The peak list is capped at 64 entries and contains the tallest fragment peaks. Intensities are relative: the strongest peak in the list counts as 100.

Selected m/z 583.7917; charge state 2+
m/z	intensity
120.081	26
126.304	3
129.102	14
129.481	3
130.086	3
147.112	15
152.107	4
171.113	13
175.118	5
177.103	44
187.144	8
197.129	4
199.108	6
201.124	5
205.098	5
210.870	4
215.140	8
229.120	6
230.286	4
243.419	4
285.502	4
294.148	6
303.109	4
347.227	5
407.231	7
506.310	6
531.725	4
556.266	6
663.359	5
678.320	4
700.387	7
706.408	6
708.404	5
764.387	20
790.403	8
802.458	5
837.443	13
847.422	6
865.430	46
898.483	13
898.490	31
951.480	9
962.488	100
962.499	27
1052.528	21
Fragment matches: 147.11 y1 +K; 294.15 y2 +M[+15.9949]; 407.23 y3 +L; 506.31 y4 +V; 764.39 y6 +EE; 865.43 y7 +T; 962.49 y8 +P; 205.10 b2 +GF; 129.10 y1-H2O; 130.09 y1-NH3; 700.39 y6-CH4SO; 847.42 y7-H2O; 898.49 y8-CH4SO; 177.10 a2; 171.11 internal-PT-CO; 199.11 internal-PT; 201.12 internal-EV-CO; 229.12 internal-EV; 120.08 imm. F
Candidates, best first: {"GFPTEEVLM[+15.9949]K": "99%"}
Formula: C52H83N11O17S
Theoretical neutral mass: 1165.5689 Da
Precursor error: -0.1 ppm
Intensity explained: 67%
Protein: Nuclear fragile X mental retardation-interacting protein 1 (LOC113506957, A0A7E5WXN6)
Protein positions: 64-73
Order not fixed by the main ion series: G1-F2

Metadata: The study covers Spodoptera frugiperda and Trichoplusia ni. Recorded for this sample: strain: High Five; material: cells; extract: tryptic peptides, high pH reversed-phase prefractionated; method: MaxQuant Andromeda peak list, HCD FTMS. Peptides were produced with trypsin as the protease. Charge deconvolution was applied to those fragments whose charge was readable.